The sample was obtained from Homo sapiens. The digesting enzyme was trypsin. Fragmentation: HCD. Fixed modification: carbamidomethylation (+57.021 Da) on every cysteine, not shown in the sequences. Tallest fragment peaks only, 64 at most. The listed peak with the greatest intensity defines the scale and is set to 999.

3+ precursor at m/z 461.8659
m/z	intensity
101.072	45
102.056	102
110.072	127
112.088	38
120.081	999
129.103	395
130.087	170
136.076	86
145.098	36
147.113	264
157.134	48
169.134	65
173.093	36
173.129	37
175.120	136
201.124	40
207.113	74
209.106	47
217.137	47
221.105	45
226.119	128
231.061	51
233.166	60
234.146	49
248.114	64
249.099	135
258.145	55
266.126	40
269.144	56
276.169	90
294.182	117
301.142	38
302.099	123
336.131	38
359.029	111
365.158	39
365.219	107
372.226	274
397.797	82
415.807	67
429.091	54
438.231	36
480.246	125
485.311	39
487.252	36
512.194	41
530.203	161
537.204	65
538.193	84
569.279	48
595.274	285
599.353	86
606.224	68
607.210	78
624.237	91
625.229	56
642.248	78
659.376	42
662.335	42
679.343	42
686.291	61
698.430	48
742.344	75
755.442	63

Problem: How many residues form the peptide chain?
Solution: Residues: 12.

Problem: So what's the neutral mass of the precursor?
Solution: In daltons, 1382.576, from (m/z − 1.00728) × 3.

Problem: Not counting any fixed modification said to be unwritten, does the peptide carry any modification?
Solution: Nope.

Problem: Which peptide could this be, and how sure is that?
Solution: QHSSDSFDDAFK
Match probability: 99%
Not ruled out: none close

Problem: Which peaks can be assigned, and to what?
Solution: 101.072 = a1 | 110.072 = immonium H | 120.081 = immonium F | 129.103 = y1-H2O | 130.087 = y1-NH3 | 147.113 = y1 | 231.061 = internal-DD | 248.114 = b2-H2O | 249.099 = b2-NH3 | 266.126 = b2 | 276.169 = y2-H2O | 294.182 = y2 | 302.099 = internal-DDA | 336.131 = b3-NH3 | 365.219 = y3 | 480.246 = y4 | 537.204 = b5-H2O | 538.193 = b5-NH3 | 595.274 = y5 | 624.237 = b6-H2O | 625.229 = b6-NH3 | 642.248 = b6 | 742.344 = y6
Probably mixed in: AHSSM(ox)VGVNLPQK, charge 3, m/z 461.91; its peaks: 209.106 = b2 | 372.226 = y3 | 485.311 = y4 | 530.203 = b5 | 599.353 = y5 | 686.291 = b7 | 755.442 = y7